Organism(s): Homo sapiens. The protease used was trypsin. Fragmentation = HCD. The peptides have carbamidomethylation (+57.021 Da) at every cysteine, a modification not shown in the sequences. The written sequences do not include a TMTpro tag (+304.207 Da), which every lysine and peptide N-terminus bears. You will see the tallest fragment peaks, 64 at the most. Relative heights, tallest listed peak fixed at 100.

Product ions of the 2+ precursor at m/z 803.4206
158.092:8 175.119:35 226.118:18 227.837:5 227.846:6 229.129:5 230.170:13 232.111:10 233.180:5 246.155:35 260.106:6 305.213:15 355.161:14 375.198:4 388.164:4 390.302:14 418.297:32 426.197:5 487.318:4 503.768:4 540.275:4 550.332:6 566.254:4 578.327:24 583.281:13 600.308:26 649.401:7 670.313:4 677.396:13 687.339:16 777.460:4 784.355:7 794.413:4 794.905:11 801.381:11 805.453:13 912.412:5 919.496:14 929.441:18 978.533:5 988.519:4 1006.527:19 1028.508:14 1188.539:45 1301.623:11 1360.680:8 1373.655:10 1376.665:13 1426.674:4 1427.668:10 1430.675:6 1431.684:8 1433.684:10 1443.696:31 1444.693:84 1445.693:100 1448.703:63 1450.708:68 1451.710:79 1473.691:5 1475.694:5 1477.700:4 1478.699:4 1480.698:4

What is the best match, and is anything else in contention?
#1 LCVQNSPQEAR, probability 99%

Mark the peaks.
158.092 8 y1-NH3
175.119 35 y1
226.118 18 ?
227.837 5 ?
227.846 6 ?
229.129 5 y2-NH3
230.170 13 ?
232.111 10 ?
233.180 5 ?
246.155 35 y2
260.106 6 ?
305.213 15 tag ion
355.161 14 internal-PQE
375.198 4 y3
388.164 4 internal-CVQ
390.302 14 a1
418.297 32 b1
426.197 5 internal-PQEA
487.318 4 ?
503.768 4 ?
540.275 4 ?
550.332 6 a2
566.254 4 ?
578.327 24 b2
583.281 13 y5-NH3
600.308 26 y5
649.401 7 a3
670.313 4 y6-NH3
677.396 13 b3
687.339 16 y6
777.460 4 a4
784.355 7 y7-NH3
794.413 4 p-H2O²⁺
794.905 11 p-NH3²⁺
801.381 11 y7
805.453 13 b4
912.412 5 y8-NH3
919.496 14 b5
929.441 18 y8
978.533 5 a6
988.519 4 b6-H2O
1006.527 19 b6
1028.508 14 y9
1188.539 45 y10
1301.623 11 ?
1360.680 8 b9
1373.655 10 ?
1376.665 13 ?
1426.674 4 ?
1427.668 10 ?
1430.675 6 ?
1431.684 8 ?
1433.684 10 ?
1443.696 31 ?
1444.693 84 ?
1445.693 100 ?
1448.703 63 ?
1450.708 68 ?
1451.710 79 ?
1473.691 5 ?
1475.694 5 ?
1477.700 4 ?
1478.699 4 ?
1480.698 4 ?

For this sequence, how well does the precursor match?
Theory gives m/z 803.4205; the error is then +0.1 ppm.

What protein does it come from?
Cleavage stimulation factor subunit 2 (CSTF2, P33240), residues 149 to 159.

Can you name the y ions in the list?
y1, y2, y3, y5, y6, y7, y8, y9 and y10.

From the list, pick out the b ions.
b1, b2, b3, b4, b5, b6 and b9.